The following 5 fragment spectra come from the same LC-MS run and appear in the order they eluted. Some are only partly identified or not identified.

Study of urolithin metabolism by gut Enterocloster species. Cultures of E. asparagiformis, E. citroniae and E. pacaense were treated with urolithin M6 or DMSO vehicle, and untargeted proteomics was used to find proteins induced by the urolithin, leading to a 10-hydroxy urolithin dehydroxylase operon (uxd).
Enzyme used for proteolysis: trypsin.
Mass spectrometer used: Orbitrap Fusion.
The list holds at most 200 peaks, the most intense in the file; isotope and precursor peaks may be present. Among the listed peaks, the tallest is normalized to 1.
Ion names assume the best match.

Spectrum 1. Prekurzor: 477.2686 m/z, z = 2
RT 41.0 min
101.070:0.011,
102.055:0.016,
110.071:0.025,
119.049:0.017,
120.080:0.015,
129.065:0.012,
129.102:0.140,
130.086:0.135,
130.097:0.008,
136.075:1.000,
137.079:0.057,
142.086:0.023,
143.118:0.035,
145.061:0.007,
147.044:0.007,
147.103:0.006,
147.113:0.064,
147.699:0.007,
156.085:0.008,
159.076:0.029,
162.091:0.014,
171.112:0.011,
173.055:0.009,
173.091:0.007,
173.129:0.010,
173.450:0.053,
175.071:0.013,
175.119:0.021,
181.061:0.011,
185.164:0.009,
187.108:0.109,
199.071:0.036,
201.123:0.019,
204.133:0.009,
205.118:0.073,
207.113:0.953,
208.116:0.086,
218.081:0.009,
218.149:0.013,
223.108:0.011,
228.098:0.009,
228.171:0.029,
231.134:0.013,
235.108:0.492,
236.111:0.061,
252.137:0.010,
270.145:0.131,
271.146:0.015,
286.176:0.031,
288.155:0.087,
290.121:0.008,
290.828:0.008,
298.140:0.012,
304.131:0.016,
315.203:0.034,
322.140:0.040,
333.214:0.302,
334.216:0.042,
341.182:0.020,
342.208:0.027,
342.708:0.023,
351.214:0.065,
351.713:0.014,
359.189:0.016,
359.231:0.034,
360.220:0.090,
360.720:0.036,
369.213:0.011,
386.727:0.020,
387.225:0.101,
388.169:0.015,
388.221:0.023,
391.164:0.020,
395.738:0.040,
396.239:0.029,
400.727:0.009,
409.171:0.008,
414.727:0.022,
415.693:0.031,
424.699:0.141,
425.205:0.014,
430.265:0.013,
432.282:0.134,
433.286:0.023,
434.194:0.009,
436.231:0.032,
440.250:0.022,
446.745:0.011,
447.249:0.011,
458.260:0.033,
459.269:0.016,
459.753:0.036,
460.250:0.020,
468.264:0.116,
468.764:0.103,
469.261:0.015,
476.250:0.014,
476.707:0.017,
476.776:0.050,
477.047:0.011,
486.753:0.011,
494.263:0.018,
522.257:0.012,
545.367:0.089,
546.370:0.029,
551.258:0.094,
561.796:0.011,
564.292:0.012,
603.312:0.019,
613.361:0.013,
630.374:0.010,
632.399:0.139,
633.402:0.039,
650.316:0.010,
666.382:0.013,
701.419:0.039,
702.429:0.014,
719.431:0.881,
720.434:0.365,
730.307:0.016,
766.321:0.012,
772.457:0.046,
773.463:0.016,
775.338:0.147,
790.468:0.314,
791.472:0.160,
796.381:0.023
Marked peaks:
147.113,y1 +K
333.214,y2 +K(cm)
432.282,y3 +V
545.367,y4 +L
632.399,y5 +S
719.431,y6 +S
360.220,y6^2
790.468,y7 +A
395.738,y7^2
235.108,b2 +YA
322.140,b3 +S
409.171,b4 +S
522.257,b5 +L
129.102,y1-H2O
130.086,y1-NH3
315.203,y2-H2O
701.419,y6-H2O
351.214,y6-H2O^2
772.457,y7-H2O
387.225,y7-NH3^2
304.131,b3-H2O
391.164,b4-H2O
603.312,b6-H2O
207.113,a2
494.263,a5
468.264,precursor-H2O^2
159.076,int AS
173.129,int SL-CO
175.071,int SS
201.123,int SL
270.145,int SSL-H2O
286.176,int VK(cm)
288.155,int SSL
136.075,immonium Y
137.079,immonium Y iso1
208.116,a2 iso1
236.111,b2 iso1
271.146,int SSL-H2O iso1
334.216,y2 iso1
351.713,y6-H2O^2 iso1
360.720,y6^2 iso1
396.239,y7^2 iso1
433.286,y3 iso1
468.764,precursor-H2O^2 iso1
469.261,precursor-H2O^2 iso2
546.370,y4 iso1
633.402,y5 iso1
702.429,y6-H2O iso1
720.434,y6 iso1
773.463,y7-H2O iso1
791.472,y7 iso1
Candidate: YASSLVK(cm)K - 75%

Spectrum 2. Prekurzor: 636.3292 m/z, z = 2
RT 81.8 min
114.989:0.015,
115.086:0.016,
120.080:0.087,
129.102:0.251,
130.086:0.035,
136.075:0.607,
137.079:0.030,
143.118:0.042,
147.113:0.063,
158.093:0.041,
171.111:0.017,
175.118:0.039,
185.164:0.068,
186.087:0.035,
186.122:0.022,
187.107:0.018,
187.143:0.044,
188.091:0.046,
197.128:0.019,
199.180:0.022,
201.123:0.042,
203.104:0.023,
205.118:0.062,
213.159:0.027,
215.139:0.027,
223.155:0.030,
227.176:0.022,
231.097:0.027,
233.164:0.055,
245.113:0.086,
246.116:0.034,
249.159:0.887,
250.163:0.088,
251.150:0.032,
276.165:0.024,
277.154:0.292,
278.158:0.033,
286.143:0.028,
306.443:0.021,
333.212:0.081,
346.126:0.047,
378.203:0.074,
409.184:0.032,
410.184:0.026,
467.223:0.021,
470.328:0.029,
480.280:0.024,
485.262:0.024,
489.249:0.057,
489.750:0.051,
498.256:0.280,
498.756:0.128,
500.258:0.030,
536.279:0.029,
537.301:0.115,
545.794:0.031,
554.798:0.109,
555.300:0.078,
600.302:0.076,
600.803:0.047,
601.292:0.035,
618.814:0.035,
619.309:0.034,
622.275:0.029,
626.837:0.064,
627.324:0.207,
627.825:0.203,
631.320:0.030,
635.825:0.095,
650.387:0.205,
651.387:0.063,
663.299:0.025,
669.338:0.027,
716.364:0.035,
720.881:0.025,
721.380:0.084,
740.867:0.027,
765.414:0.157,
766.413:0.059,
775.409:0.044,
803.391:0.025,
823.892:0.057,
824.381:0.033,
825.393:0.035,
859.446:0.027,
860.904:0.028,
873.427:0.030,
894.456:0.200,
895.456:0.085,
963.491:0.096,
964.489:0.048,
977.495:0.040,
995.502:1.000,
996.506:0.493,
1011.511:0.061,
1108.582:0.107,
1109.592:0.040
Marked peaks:
147.113,y1 +K
333.212,y2 +K(cm)
480.280,y3 +F
537.301,y4 +G
650.387,y5 +L
765.414,y6 +D
894.456,y7 +E
995.502,y8 +T
498.256,y8^2
1108.582,y9 +L
554.798,y9^2
277.154,b2 +YL
378.203,b3 +T
622.275,b5 +ED
129.102,y1-H2O
130.086,y1-NH3
977.495,y8-H2O
489.249,y8-H2O^2
545.794,y9-H2O^2
249.159,a2
627.324,precursor-H2O^2
143.118,int LG-CO
171.111,int LG
187.143,int LT-CO
197.128,int LT-H2O
203.104,int TE-CO
215.139,int LT
231.097,int TE
346.126,int TED
120.080,immonium F
136.075,immonium Y
137.079,immonium Y iso1
250.163,a2 iso1
278.158,b2 iso1
489.750,y8-H2O^2 iso1
498.756,y8^2 iso1
555.300,y9^2 iso1
627.825,precursor-H2O^2 iso1
651.387,y5 iso1
766.413,y6 iso1
895.456,y7 iso1
996.506,y8 iso1
1109.592,y9 iso1
Candidate: YLTEDLGFK(cm)K - 70%

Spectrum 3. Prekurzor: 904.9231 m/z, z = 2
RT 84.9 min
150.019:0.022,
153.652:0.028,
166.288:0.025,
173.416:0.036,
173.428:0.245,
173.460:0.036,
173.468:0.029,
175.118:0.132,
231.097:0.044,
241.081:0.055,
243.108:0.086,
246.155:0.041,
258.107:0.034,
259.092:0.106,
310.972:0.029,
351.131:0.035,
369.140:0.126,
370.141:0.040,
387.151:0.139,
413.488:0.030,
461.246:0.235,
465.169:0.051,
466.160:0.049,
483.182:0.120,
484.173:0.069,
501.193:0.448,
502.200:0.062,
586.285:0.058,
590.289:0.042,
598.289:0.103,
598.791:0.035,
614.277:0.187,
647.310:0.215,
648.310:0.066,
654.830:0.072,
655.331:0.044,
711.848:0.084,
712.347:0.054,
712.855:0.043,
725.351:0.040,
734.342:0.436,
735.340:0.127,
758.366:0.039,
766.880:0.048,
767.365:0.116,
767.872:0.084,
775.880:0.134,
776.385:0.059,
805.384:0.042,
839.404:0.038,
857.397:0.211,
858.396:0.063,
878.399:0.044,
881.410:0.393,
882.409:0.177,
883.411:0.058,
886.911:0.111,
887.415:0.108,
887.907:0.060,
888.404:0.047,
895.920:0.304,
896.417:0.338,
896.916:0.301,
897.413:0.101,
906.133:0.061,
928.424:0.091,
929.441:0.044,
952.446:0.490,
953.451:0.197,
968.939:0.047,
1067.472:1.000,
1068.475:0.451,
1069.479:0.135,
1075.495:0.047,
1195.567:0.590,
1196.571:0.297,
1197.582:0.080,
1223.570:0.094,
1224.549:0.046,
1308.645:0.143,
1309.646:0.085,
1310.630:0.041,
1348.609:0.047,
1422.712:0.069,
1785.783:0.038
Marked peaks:
175.118,y1 +R
246.155,y2 +A
461.246,y4 +SQ
590.289,y5 +E
647.310,y6 +G
734.342,y7 +S
881.410,y8 +F
952.446,y9 +A
1067.472,y10 +D
1195.567,y11 +K
598.289,y11^2
1308.645,y12 +L
654.830,y12^2
711.848,y13^2 +N
775.880,y14^2 +Q
259.092,b2 +(fo)-TE
387.151,b3 +Q
501.193,b4 +N
614.277,b5 +L
857.397,b7 +KD
1075.495,b9 +AF
1348.609,b12 +SGE
766.880,y14-H2O^2
767.365,y14-NH3^2
241.081,b2-H2O
369.140,b3-H2O
483.182,b4-H2O
725.351,b6-NH3
231.097,a2
586.285,a5
895.920,precursor-H2O^2
243.108,int QN
258.107,int EQ
370.141,b3-H2O iso1
502.200,b4 iso1
598.791,y11^2 iso1
648.310,y6 iso1
655.331,y12^2 iso1
712.347,y13^2 iso1
712.855,y13^2 iso2
735.340,y7 iso1
767.872,y14-NH3^2 iso1
776.385,y14^2 iso1
858.396,b7 iso1
882.409,y8 iso1
883.411,y8 iso2
896.417,precursor-H2O^2 iso1
896.916,precursor-H2O^2 iso2
897.413,precursor-H2O^2 iso3
953.451,y9 iso1
1068.475,y10 iso1
1069.479,y10 iso2
1196.571,y11 iso1
1197.582,y11 iso2
1309.646,y12 iso1
Candidate: (fo)-TEQNLKDAFSGESQAR - 75% / T(fo)EQNLKDAFSGESQAR - 10%
The fragments leave the site open.

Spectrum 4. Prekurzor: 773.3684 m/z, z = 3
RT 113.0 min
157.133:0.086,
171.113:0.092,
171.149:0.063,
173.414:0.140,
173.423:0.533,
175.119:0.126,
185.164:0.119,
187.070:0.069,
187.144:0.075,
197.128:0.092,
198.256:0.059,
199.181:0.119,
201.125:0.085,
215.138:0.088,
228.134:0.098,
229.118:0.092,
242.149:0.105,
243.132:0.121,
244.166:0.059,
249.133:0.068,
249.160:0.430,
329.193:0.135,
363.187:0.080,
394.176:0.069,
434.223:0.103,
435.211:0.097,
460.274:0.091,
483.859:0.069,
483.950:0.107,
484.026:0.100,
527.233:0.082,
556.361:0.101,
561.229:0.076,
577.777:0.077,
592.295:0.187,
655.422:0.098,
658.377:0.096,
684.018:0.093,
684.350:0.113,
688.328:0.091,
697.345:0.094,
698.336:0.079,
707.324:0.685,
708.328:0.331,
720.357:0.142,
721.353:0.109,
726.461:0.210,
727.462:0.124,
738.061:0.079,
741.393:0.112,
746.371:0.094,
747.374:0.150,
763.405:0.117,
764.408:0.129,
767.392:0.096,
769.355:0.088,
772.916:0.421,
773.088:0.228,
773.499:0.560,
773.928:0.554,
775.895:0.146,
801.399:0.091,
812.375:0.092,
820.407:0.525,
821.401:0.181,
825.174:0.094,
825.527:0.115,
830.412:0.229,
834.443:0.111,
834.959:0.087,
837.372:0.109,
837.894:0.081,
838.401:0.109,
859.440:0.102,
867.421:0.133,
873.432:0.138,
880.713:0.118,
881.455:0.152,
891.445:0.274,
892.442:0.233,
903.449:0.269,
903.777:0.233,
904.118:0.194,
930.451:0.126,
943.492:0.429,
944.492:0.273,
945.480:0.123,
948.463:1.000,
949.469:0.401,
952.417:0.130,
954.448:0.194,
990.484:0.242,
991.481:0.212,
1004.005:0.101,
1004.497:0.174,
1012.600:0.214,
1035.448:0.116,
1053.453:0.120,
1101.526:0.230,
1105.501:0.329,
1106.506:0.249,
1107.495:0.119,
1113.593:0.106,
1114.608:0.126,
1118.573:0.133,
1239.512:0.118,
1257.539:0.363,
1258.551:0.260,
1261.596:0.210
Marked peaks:
363.187,y3 +TDK
434.223,y4 +A
592.295,y6 +GT
707.324,y7 +N[+0.9840]
820.407,y8 +L
891.445,y9 +A
948.463,y10 +G
1118.573,y12 +GI
561.229,b5
837.372,b7 +YL
952.417,b8 +D
1053.453,b9 +T
527.233,b9^2
1257.539,b11 +FG
873.432,y9-H2O
930.451,y10-H2O
1101.526,y12-NH3
1035.448,b9-H2O
1239.512,b11-H2O
228.134,int GIG
242.149,int IGA
708.328,y7 iso1
892.442,y9 iso1
949.469,y10 iso1
1258.551,b11 iso1
Candidate: AAC[+58.0055]KEYLDTFGIGALN[+0.9840]GTATDK - 90%

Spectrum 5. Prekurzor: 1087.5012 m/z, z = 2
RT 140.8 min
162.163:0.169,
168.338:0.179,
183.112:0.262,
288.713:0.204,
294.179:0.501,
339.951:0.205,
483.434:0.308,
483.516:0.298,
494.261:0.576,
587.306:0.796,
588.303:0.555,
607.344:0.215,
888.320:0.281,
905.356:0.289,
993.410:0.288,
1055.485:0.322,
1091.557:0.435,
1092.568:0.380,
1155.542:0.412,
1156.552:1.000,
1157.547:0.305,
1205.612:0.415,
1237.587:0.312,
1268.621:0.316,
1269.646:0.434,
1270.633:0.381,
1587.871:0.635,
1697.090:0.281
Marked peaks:
294.179,y2 +FK
494.261,y4 +AE
607.344,y5 +I
1155.542,y9
1268.621,y10 +I
905.356,b9
888.320,b9-NH3
1156.552,y9 iso1
1157.547,y9 iso2
Candidate: LGGDDFDNAITNWM(ox)IAEFK as its M+1 isotope - 90%
Intensity explained: 36%
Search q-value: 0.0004
Order taken from the database: L1-A9, T11-M14, A16-E17, F18-K19